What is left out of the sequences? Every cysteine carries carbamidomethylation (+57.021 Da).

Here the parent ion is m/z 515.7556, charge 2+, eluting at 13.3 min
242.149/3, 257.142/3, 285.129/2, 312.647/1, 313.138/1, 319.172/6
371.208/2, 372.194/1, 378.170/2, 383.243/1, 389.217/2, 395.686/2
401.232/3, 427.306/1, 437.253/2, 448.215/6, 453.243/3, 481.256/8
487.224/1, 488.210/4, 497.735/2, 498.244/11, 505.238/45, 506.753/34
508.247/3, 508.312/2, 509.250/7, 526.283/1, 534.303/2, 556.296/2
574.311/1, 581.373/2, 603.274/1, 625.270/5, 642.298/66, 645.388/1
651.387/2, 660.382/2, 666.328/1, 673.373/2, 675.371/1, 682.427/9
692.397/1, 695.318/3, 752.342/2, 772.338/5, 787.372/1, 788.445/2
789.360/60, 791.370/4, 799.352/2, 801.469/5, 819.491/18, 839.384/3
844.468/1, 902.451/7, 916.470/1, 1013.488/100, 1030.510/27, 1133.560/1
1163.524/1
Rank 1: QLFHGEGSR
Probability: 99%
PTMs: none
Error: -2.5 ppm
Protein match: Penicillin-binding protein 1A (mrcA, Q8KRN9)
Protein positions: 139-147
Explained peaks:
319.17,y3 +GSR
448.22,y4 +E
505.24,y5 +G
642.30,y6 +H
789.36,y7 +F
902.45,y8 +L
242.15,b2 +QL
389.22,b3 +F
526.28,b4 +H
487.22,y5-H2O
488.21,y5-NH3
625.27,y6-NH3
312.65,y6-H2O++
313.14,y6-NH3++
772.34,y7-NH3
371.21,b3-H2O
372.19,b3-NH3
509.25,b4-NH3
695.32,b6-NH3
752.34,b7-NH3
839.38,b8-NH3
506.75,p-H2O++
1030.51,p

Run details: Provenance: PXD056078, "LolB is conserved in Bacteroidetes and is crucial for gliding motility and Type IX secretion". Species sampled: Flavobacterium johnsoniae. Peptides were generated by digestion with trypsin. The peptides were measured on timsTOF Pro.